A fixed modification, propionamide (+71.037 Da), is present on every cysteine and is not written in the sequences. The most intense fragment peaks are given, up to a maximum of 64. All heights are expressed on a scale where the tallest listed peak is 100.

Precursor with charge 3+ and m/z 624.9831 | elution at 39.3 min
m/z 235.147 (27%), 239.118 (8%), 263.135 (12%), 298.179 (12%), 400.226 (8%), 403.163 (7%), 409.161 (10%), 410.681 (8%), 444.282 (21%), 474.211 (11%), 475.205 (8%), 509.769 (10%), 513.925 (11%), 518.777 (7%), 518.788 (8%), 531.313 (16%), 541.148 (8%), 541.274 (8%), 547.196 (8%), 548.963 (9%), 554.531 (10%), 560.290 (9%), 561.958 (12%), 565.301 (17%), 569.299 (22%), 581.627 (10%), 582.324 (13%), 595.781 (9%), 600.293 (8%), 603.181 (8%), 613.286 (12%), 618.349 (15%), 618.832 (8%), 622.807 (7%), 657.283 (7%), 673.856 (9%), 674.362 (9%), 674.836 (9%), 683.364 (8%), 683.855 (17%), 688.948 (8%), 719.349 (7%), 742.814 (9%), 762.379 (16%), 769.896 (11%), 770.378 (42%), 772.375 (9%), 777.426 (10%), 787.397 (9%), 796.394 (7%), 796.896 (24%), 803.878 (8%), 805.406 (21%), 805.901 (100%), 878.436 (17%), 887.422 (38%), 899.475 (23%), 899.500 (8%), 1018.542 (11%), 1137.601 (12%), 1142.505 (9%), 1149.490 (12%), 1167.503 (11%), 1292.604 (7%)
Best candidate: VYACEVTHQ[Ammonia-loss]GLSSPVTK
How sure: moderate, 70%
Measured neutral mass: 1871.927 Da
Peak identities: 235.147: a2 | 263.135: b2 | 298.179: int PVT | 403.163: int CEV | 444.282: y4 | 509.769: y10-H2O^2+ | 513.925: y14^3+ | 518.777: y10^2+ | 531.313: y5 | 560.290: y11-H2O^2+ | 569.299: y11^2+ | 618.349: y6 | 618.832: y12^2+ | 674.362: y13-H2O^2+ | 674.836: y13-NH3^2+ | 683.364: y13^2+ | 770.378: y14^2+ | 796.896: y15-H2O^2+ | 805.901: y15^2+ | 878.436: y16-H2O^2+ | 887.422: y16^2+ | 899.475: y9 | 1018.542: y10-H2O | 1137.601: y11 | 1142.505: b10

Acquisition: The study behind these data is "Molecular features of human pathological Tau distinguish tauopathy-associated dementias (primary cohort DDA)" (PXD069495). Sample from Homo sapiens. Protein cleavage by trypsin. Data were collected on timsTOF Pro.